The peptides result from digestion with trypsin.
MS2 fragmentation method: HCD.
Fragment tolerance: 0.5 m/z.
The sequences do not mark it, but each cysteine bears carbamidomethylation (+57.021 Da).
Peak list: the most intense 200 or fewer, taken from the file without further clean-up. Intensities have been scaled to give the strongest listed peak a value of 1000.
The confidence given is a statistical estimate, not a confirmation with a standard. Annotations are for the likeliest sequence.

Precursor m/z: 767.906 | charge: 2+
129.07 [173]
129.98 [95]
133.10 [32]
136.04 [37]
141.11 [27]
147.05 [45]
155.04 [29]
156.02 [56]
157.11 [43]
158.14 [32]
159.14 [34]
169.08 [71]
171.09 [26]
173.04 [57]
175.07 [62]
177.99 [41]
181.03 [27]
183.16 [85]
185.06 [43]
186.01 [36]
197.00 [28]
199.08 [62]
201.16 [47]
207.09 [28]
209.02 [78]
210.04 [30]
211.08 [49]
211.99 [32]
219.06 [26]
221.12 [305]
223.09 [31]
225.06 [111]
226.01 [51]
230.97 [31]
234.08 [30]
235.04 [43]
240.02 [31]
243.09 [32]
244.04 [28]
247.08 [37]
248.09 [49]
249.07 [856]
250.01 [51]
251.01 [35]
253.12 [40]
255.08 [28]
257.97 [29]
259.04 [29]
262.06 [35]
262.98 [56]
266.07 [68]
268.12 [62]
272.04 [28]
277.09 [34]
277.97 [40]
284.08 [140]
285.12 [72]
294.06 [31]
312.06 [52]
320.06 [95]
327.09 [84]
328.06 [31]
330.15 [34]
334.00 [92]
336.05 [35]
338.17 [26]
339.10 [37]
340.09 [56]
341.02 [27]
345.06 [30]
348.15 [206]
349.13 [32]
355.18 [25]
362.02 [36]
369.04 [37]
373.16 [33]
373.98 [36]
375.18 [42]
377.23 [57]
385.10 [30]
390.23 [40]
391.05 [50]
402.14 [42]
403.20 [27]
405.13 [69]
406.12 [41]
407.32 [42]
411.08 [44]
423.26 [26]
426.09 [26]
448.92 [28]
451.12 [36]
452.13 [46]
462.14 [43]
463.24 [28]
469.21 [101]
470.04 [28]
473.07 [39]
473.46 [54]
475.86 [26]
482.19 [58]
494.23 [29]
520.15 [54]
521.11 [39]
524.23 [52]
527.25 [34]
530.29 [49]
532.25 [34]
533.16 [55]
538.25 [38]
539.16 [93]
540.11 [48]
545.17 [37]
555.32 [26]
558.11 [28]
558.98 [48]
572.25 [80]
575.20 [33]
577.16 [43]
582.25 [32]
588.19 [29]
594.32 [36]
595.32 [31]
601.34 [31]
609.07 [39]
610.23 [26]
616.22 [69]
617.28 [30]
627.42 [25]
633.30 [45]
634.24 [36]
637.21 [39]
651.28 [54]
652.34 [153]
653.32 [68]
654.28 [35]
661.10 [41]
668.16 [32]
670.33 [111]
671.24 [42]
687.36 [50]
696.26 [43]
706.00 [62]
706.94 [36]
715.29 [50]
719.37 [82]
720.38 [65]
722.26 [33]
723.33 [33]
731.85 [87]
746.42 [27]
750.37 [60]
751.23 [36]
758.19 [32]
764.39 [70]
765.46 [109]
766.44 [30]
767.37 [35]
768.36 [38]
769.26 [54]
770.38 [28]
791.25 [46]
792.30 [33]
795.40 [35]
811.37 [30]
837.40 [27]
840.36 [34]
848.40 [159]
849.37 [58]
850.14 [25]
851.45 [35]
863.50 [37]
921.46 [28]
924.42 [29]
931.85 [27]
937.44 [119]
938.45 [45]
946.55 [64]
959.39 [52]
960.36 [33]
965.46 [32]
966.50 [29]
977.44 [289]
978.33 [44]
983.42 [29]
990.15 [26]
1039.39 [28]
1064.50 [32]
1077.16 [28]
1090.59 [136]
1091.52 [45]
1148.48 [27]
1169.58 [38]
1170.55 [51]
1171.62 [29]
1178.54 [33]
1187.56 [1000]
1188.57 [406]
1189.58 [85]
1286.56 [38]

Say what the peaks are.
y1 +R 175.07 | y3 +NL 402.14 | y5 +VA 572.25 | y6 +F 719.37 | y7 +E 848.40 | y8 +E 977.44 | y9 +L 1090.59 | y10 +P 1187.56 | b2 +[Gln->pyro-Glu]-QH 249.07 | b3 +V 348.15 | b6 +PLE 687.36 | y10-18 1169.58 | b3-18 330.15 | b6-17 670.33 | a2 221.12 | a3 320.06 | a5 530.29 | b6-17 isotope 671.24 | y7 isotope 849.37 | y8 isotope 978.33 | y9 isotope 1091.52 | y10 isotope 1188.57

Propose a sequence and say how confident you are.
- [Gln->pyro-Glu]-QHVPLEEFVANLR, almost certain